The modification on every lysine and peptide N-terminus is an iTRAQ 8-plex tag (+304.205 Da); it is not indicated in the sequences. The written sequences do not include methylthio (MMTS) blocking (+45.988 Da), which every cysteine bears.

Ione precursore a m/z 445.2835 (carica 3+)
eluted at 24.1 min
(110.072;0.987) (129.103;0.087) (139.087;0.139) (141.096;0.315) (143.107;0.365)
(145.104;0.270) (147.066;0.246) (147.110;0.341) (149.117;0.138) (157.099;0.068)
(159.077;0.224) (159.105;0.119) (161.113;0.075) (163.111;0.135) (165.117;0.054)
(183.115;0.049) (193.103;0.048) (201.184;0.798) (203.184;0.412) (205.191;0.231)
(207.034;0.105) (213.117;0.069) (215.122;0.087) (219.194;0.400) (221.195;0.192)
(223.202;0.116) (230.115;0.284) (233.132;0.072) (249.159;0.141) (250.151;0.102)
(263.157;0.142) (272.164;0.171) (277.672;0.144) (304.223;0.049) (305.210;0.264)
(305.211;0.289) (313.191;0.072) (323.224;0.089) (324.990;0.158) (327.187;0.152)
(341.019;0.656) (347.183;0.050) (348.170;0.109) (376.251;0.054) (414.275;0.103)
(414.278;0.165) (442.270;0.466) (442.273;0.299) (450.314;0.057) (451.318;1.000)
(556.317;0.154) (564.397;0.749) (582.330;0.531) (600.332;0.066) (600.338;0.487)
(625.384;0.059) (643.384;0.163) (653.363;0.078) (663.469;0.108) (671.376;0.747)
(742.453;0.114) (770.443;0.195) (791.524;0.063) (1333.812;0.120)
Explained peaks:
451.318  y_1
564.397  y_2
663.469  y_3
791.524  y_5
442.273  b_1
272.164  b_2^2
600.338  b_3
671.376  b_4
770.443  b_5
442.270  b_6^2
263.157  b_2-H2O^2
582.330  b_3-H2O
653.363  b_4-H2O
327.187  b_4-H2O^2
414.275  a_1
643.384  a_4
742.453  a_5
159.077  internal TG
230.115  internal TGA
110.072  imm H
305.211  intact tag
Top candidate: HTGAVLK
How sure: 0.99
Elemental formula: C46[13C]14H104N16[15N]2O15; Matched intensity: 50%; Bonds covered: 6 of 6; Source protein: Dolichyl-diphosphooligosaccharide--protein glycosyltransferase subunit 1 (RPN1, P04843); Taxon: Homo sapiens; Measured neutral mass: 1332.829 Da

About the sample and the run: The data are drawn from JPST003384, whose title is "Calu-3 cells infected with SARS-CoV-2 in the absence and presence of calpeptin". Source species: Homo sapiens. Sample conditions: strain: Calu-3; material: cells. Proteolysis: trypsin. Data were collected on TripleTOF 5600.